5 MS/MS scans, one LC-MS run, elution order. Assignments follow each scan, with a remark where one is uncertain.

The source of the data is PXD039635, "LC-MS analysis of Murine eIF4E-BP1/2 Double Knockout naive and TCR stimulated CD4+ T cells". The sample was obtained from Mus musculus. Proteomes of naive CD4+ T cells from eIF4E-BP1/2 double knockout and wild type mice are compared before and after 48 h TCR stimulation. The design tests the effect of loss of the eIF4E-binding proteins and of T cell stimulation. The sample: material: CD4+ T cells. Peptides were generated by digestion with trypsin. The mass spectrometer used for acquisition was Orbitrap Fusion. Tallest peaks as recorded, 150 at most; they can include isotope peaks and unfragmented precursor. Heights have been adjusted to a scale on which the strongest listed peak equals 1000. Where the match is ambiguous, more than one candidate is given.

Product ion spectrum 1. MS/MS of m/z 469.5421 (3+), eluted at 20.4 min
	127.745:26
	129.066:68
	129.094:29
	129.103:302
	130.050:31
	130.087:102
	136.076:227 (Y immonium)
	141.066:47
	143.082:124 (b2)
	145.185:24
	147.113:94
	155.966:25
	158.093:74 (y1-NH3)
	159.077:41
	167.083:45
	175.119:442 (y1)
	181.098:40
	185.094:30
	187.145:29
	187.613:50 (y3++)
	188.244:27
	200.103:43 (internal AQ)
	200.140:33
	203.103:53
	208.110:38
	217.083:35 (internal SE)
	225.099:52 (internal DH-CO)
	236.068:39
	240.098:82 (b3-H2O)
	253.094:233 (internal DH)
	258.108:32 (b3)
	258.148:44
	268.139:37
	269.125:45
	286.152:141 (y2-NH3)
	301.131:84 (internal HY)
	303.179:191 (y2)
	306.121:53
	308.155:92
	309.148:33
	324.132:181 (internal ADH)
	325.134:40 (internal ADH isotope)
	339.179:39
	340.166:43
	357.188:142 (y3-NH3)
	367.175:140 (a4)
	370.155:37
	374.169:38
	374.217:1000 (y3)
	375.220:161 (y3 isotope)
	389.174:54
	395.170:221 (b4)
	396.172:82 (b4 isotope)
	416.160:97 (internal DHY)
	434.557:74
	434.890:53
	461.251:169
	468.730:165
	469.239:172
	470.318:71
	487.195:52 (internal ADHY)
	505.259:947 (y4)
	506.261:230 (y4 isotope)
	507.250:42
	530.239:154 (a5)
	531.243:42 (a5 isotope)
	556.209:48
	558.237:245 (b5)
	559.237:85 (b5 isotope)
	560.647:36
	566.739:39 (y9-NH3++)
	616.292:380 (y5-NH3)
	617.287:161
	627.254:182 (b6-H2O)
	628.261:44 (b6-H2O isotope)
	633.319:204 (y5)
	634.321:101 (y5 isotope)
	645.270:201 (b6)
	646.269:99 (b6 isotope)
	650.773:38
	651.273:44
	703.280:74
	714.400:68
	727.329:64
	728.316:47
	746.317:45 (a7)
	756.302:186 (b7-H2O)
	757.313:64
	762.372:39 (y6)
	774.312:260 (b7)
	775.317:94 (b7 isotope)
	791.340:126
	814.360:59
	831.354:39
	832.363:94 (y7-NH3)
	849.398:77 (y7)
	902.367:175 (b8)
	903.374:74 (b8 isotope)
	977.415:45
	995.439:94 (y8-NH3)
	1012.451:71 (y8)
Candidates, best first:
1) AADHYSEQMAQR	0.99

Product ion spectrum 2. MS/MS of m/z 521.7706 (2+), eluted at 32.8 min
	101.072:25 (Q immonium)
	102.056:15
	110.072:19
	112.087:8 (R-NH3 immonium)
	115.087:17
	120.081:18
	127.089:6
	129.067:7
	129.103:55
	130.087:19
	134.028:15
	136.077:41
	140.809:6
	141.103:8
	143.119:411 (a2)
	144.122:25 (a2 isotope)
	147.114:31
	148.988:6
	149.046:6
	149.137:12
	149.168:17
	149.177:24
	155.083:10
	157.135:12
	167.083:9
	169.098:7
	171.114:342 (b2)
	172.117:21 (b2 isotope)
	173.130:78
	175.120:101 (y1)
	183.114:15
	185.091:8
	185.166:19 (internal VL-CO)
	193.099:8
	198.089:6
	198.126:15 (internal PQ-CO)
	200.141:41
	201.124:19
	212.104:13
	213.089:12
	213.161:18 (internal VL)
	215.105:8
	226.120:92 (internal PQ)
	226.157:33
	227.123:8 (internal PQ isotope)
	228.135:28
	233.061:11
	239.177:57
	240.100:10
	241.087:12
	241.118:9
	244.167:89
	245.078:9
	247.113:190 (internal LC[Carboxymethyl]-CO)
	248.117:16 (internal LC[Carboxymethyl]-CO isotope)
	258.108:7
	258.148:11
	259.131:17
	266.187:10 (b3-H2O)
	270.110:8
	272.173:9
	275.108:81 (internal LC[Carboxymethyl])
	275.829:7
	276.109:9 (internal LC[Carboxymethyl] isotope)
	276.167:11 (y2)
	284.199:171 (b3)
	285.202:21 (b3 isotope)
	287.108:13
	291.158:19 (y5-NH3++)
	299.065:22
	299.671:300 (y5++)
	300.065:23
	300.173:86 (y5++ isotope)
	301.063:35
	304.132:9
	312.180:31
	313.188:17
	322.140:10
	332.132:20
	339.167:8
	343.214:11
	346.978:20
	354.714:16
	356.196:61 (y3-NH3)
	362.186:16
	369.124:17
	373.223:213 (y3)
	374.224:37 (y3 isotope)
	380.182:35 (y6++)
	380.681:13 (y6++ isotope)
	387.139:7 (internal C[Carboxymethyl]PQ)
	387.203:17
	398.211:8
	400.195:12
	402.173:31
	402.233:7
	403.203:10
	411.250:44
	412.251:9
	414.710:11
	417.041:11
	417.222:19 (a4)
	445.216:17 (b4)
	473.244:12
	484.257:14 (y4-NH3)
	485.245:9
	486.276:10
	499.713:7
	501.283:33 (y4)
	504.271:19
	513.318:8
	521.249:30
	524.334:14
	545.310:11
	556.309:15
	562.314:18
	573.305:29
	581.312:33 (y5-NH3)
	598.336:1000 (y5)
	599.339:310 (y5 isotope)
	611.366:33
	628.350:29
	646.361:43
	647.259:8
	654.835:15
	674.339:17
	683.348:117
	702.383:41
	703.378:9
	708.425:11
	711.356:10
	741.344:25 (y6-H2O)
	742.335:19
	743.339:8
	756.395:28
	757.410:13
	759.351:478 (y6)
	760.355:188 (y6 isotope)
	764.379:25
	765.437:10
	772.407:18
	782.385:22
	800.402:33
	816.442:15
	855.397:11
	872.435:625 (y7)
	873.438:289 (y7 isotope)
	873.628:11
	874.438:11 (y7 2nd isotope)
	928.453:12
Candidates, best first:
1) AVLC[Carboxymethyl]PQPTR	0.99

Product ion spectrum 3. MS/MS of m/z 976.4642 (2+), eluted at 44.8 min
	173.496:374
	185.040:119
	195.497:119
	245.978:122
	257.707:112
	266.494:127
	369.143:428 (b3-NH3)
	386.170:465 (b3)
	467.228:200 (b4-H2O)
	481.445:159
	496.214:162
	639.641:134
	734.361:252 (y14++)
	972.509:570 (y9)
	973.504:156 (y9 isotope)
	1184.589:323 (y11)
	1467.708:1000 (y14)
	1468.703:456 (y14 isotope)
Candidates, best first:
1) QEQVPGEPDPQGVSEVEK	0.60
2) something unlisted	0.40

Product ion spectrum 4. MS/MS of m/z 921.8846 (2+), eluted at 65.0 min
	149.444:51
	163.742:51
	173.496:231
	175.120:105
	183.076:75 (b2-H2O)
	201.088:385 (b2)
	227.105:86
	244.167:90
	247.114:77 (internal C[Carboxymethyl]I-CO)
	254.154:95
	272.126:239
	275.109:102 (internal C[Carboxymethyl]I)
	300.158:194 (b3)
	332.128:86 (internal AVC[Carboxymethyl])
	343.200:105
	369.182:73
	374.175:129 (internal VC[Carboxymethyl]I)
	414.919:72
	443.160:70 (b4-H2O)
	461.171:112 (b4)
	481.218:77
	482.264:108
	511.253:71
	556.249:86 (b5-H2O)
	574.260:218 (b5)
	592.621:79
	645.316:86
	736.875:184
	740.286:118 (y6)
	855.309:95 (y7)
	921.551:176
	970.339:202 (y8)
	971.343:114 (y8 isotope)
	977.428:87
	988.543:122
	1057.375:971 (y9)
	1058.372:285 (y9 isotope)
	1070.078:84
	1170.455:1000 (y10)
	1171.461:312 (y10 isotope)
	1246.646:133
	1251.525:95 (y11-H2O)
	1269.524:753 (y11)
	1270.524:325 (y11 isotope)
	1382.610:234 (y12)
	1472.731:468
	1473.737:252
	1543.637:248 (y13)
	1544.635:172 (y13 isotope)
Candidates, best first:
1) EAVC[Carboxymethyl]IVLSDDTC[Carboxymethyl]SDEK	0.99

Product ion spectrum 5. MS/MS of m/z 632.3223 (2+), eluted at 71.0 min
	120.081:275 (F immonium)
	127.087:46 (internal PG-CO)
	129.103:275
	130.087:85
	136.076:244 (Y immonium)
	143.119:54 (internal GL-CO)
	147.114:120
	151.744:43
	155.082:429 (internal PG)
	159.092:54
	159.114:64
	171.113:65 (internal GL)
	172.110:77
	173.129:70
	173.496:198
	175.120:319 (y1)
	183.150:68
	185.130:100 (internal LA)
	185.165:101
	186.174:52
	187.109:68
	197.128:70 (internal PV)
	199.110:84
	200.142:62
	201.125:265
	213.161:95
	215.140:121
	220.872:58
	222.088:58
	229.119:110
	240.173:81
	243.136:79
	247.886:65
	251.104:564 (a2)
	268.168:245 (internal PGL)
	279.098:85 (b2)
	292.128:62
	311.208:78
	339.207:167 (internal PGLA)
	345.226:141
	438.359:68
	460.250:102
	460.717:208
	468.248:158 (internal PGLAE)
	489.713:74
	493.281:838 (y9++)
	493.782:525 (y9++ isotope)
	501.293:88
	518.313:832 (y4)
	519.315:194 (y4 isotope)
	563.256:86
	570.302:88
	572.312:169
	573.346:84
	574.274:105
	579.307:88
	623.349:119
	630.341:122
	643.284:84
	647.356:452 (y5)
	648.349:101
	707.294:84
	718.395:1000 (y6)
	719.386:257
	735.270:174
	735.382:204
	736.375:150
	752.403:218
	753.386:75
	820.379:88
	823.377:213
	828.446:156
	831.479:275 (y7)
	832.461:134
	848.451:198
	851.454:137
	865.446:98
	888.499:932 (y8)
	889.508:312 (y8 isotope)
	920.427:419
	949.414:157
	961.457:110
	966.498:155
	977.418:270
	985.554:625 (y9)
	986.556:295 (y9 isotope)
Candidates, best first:
1) DYPGLAEPVFR	0.99